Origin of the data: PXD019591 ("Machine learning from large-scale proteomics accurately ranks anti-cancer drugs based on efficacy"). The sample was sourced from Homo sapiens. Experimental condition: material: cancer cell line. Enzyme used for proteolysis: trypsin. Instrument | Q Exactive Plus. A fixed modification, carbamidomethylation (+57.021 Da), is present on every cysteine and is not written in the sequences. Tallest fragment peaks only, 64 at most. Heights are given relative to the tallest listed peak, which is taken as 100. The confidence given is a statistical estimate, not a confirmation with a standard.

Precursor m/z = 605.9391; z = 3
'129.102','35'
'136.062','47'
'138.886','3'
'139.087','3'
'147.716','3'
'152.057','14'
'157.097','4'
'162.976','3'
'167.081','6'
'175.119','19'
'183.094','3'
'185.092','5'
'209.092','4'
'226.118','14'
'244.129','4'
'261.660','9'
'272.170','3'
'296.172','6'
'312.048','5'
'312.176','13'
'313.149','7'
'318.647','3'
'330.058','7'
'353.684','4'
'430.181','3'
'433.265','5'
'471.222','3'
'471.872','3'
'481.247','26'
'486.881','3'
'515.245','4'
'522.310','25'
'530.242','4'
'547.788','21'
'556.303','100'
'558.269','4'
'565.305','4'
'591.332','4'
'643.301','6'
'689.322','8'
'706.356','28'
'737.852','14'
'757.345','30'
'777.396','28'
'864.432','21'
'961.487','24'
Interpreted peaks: internal-PS-CO = 157.097 | internal-PS-H2O = 167.081 | y1 = 175.119 | internal-PS = 185.092 | b2-H2O = 226.118 | b2 = 244.129 | y4^2+ = 261.660 | y5-H3PO4^2+ = 296.172 | y2 = 312.176 | b7-H2O^2+ = 313.149 | y6-H3PO4^2+ = 353.684 | b10^2+ = 471.222 | y9-H3PO4^2+ = 481.247 | y4 = 522.310 | y9^2+ = 530.242 | y5-H3PO4 = 591.332 | b7 = 643.301 | y5 = 689.322 | y6-H3PO4 = 706.356 | y15-H3PO4^2+ = 737.852 | b8 = 757.345 | y7-H3PO4 = 777.396 | y8-H3PO4 = 864.432 | y9-H3PO4 = 961.487
First choice: KDPSGASNPSADS[Phospho]PLHR
How sure: very strong
Molecular formula: C71H115N24O30P
Monoisotopic mass: 1814.7949 Da
Cleavages seen: 8 of 16
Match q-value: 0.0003
Protein: Hepatocyte nuclear factor 3-alpha (FOXA1, P55317)
Protein positions: 295-311